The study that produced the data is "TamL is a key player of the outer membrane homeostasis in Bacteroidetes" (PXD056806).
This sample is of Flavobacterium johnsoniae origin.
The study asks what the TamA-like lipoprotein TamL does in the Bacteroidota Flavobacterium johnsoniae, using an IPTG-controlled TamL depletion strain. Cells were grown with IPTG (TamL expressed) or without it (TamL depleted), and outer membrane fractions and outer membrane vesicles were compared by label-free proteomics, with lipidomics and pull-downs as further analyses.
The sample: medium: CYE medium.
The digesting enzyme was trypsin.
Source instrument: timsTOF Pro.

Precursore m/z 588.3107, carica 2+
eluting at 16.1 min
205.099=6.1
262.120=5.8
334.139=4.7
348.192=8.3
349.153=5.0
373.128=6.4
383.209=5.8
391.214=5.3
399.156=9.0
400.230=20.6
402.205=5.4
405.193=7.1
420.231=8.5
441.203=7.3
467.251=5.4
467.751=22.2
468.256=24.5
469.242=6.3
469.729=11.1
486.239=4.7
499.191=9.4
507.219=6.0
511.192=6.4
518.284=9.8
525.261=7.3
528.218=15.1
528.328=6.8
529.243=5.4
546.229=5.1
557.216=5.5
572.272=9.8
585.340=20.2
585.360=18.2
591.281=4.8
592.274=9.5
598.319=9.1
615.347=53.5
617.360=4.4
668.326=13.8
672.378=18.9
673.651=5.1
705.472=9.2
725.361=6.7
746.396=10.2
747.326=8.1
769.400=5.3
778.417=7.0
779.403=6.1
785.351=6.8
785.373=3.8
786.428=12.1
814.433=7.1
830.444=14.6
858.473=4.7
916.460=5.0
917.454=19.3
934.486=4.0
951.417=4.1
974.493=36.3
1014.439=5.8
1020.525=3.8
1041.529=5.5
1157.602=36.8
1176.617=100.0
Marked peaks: y3 +PQR 400.230, y4 +K 528.328, y5 +G 585.340, y6 +S 672.378, y7 +N 786.428, y8^2+ +F 467.251, b5 591.281, y3-17 383.209, y7-17 769.400, y8-17 916.460, b4-18 486.239
Hits:
#1 ELFNSGKPQR - 90%
Modified residues: none | Elemental formula: C51H82N16O16 | Share of listed intensity explained: 15% | Protein match: Peptidase S24 (BKM63_11490, A0A1J7BU62) | Residues: 105-114 | Species: Flavobacterium johnsoniae | Observed mass: 1174.607 Da | Residues the ladder does not order: E1-L2, P8-R10